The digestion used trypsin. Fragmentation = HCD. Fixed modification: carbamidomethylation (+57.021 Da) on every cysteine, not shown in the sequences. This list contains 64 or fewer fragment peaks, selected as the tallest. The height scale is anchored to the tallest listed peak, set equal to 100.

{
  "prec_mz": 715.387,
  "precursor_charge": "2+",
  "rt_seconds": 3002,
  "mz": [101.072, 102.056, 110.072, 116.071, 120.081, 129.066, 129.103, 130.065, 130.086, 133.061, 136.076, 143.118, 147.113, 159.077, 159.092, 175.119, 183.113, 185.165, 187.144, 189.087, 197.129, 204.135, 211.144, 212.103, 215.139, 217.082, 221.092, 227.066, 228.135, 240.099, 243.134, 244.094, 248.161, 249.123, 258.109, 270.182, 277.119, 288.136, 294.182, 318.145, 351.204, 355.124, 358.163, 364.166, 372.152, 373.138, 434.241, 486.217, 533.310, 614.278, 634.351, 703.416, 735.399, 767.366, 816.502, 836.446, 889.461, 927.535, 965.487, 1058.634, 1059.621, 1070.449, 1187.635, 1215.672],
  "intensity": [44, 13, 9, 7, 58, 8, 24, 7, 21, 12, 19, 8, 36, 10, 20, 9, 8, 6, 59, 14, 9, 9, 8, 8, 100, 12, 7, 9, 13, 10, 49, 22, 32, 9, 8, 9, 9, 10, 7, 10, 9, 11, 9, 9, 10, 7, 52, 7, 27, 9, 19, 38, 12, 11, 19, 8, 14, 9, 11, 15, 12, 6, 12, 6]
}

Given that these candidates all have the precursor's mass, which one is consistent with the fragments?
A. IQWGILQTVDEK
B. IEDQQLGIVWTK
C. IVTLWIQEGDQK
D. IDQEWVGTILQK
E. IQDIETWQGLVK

Option B.

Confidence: secure, 99%
Interpreted peaks: 215.139 a2; 434.241 y3; 243.134 b2; 101.072 imm Q; 703.416 y6; 147.113 y1; 248.161 y2; 533.310 y4; 129.103 y1-18; 244.094 int DQ; 130.086 y1-17; 159.092 imm W; 816.502 y7; 102.056 imm E; 1187.635 y10; 355.124 int EDQ-18; 767.366 b7-17; 372.152 int DQQ; 288.136 int WT; 358.163 b3; 614.278 b5; 270.182 int GIV; 927.535 y8-17; 486.217 b4; 373.138 int EDQ